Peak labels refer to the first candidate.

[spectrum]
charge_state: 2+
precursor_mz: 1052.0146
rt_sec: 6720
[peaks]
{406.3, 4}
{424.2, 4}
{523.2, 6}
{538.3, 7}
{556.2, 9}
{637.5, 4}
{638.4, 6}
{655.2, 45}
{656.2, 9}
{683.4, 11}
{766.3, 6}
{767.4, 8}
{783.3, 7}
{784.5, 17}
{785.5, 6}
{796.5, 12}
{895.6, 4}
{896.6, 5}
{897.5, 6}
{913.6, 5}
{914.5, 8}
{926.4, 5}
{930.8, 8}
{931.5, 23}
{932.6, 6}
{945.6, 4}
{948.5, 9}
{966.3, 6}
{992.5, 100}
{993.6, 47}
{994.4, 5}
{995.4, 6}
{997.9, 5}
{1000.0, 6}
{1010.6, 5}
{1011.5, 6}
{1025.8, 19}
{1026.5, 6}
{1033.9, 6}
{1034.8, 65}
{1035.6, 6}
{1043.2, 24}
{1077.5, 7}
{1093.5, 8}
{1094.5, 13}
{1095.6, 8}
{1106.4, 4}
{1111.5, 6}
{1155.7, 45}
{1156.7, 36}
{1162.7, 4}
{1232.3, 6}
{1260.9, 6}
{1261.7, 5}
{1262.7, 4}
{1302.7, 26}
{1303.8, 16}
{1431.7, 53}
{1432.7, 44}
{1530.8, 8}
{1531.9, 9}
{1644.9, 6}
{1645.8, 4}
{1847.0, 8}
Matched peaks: 523.2 (y5); 683.4 (y6); 796.5 (y7); 895.6 (y8); 992.5 (y9); 1155.7 (y10); 1302.7 (y11); 1431.7 (y12); 1530.8 (y13); 1644.9 (y14); 1847.0 (y16); 948.5 (b8); 1111.5 (b9); 556.2 (b5-17); 655.2 (b6-17); 783.3 (b7-18); 784.5 (b7-17); 931.5 (b8-17); 1093.5 (b9-18); 1094.5 (b9-17); 1043.2 (precursor-18(2+)); 656.2 (b6-17 M+1); 785.5 (b7-17 M+1); 932.6 (b8-17 M+1); 993.6 (y9 M+1); 1095.6 (b9-17 M+1); 1156.7 (y10 M+1); 1303.8 (y11 M+1); 1432.7 (y12 M+1); 1645.8 (y14 M+1)
ID: [+57.0215]-QATTNVEFYPVLC[+57.0215]GTAFK (tentative)
Observed mass: 2102.015 Da

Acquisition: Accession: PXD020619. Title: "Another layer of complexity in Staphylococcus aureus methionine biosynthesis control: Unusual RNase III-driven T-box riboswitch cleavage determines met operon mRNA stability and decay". Sampled organism(s): Staphylococcus aureus subsp. aureus str. Newman. Conditions of this sample: strain: Newman; material: cells; medium: chemically defined medium without methionine; treatment: methionine addition after methionine deprivation; dose: 10 mM methionine; time: 60 min after methionine addition; method: Orbitrap Elite, label-free. The protease used was trypsin. Peptide fragmentation: CID. Expect fragment mass errors of up to 0.5 m/z.